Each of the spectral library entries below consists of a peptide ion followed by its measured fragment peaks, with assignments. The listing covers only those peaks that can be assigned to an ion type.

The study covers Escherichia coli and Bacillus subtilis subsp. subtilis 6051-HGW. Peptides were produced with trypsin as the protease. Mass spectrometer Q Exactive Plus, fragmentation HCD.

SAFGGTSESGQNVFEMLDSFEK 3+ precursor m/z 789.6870
249.123	10	int FE-CO
277.118	24	int FE
306.145	7	b3+
423.221	7	y3+
503.225	6	b6-H2O+
510.254	36	y4+
625.284	46	y5+
738.369	30	y6+
869.405	44	y7+
980.444	7	y8-H2O+
998.449	59	y8+
1009.424	9	b11+
1106.444	7	b12-NH3+
1123.466	10	b12+
1145.515	100	y9+
1222.538	11	b13+
1244.584	8	y10+
Reliability: 99%